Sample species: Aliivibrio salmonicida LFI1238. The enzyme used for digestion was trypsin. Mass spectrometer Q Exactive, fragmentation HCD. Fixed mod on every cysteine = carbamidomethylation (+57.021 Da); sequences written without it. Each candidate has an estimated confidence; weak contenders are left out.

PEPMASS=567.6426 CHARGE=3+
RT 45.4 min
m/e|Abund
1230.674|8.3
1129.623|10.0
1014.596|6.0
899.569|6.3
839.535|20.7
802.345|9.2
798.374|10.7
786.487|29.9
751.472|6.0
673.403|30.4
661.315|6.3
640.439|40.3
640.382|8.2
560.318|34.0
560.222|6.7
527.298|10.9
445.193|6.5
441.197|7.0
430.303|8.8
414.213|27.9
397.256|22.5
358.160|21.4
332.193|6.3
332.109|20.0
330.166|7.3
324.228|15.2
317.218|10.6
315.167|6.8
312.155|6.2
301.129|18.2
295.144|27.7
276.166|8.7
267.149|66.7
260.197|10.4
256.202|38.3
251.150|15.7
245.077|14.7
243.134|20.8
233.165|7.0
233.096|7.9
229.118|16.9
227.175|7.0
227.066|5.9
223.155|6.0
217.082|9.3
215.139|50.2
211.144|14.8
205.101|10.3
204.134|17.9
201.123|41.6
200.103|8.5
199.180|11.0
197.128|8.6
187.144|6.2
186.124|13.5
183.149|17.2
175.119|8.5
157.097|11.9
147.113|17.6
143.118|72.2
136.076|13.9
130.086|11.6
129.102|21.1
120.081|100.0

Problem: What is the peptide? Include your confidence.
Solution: IEDLTDDILIYHLK
ID confidence: 0.99

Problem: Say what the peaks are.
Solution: 215.139: a2 | 560.318: y4 | 673.403: y5 | 786.487: y6 | 414.213: internal IYH | 397.256: y3 | 358.160: b3 | 129.102: y1-H2O | 243.134: b2 | 332.109: internal TDD | 147.113: y1 | 136.076: imm(Y) | 130.086: y1-NH3 | 527.298: internal LIYH | 260.197: y2 | 1129.623: y9 | 802.345: b7 | 1230.674: y10 | 330.166: a3 | 445.193: internal DLTD | 899.569: y7 | 1014.596: y8
Probable co-eluting peptide: FFAQPILLGK, 2+, precursor 567.34. Ions: 204.134: y2 | 295.144: b2 | 317.218: y3 | 430.303: y4 | 640.439: y6 | 839.535: y8